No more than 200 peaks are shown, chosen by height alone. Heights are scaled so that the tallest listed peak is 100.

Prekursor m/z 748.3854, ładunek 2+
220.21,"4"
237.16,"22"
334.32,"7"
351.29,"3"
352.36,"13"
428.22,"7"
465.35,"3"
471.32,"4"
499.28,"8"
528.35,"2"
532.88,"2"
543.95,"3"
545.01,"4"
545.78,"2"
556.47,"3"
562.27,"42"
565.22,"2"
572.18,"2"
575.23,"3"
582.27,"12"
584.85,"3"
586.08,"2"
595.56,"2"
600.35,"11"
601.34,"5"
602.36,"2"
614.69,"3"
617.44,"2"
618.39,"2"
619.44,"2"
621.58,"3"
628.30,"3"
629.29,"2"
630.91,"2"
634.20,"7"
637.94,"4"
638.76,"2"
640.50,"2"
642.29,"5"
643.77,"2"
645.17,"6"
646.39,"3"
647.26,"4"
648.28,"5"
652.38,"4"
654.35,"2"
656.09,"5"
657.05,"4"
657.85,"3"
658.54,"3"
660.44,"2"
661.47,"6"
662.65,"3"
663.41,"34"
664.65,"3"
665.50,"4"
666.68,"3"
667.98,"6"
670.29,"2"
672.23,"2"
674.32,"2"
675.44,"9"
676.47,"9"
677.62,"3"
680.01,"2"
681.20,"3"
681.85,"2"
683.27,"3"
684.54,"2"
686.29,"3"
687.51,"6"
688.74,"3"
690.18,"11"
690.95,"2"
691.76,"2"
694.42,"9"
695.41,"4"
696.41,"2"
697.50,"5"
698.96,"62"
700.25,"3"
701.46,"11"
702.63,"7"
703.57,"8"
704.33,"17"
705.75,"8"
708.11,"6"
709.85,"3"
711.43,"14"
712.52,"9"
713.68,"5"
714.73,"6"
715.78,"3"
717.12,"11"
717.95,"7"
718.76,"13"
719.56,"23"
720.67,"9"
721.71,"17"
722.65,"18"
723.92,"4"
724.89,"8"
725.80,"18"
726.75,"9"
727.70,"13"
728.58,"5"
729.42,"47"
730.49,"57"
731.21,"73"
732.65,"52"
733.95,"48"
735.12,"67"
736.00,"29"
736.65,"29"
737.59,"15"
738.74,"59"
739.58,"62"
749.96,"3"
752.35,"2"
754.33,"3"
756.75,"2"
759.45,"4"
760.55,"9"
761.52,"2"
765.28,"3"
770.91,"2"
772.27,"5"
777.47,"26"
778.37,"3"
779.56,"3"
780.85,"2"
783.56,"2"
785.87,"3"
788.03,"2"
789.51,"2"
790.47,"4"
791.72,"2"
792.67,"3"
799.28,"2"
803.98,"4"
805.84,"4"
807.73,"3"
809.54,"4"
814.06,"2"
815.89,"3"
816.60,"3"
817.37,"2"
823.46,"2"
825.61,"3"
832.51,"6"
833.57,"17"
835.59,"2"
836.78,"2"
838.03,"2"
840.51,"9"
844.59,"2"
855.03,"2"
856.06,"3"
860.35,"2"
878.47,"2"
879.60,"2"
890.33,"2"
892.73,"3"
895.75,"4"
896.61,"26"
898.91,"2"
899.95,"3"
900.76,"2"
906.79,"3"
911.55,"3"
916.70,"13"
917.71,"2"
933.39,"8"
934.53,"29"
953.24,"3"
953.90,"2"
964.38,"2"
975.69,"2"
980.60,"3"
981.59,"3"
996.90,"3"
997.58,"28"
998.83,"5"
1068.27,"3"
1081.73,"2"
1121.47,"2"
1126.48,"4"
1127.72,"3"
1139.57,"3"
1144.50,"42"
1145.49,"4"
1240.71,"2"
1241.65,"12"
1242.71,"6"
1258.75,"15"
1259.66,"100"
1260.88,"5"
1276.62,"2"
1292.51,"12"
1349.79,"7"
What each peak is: 896.61: y8; 997.58: y9 +T; 1144.50: y10 +F; 1259.66: y11 +D; 698.96: y12^2+ +H; 237.16: b2 +VH; 499.28: b4 +DF; 600.35: b5 +T; 1139.57: b10; 652.38: y6-NH3; 1241.65: y11-H2O; 582.27: b5-H2O; 739.58: p-H2O^2+; 601.34: b5 isotope; 1145.49: y10 isotope
Likeliest peptide: VHDFTLNTPNFGK(+6.02)
Match probability: 0.99
Could also be: none
Monoisotopic mass: 1494.7563 Da
Share of listed intensity explained: 22%
Backbone bonds with an ion: 6 of 12
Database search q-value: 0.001
Protein: Small ribosomal subunit protein mS46 (RSM28, Q03430)
Protein positions: 251-263
Organism: Saccharomyces cerevisiae
Observed mass: 1494.756 Da
Order not fixed by the main ion series: L6-N10, F11-K13

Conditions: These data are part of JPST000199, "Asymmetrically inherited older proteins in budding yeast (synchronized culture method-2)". Taxon: Saccharomyces cerevisiae. The study seeks yeast proteins whose older copies are preferentially retained by mother cells at division, which may contribute to replicative aging. Virgin G1 cells were grown through one synchronized cycle while newly synthesized proteins were labelled with stable-isotope amino acids; mother and daughter cells were then separated and their proteomes analysed in three datasets, each fractionated. Sample conditions: run type: fraction series; material: daughter cells; time: one synchronized cell cycle from virgin G1 cells; fraction: 15. The protease used was trypsin. MS used: LTQ Orbitrap. MS2 resolution: low (0.5 m/z tolerance).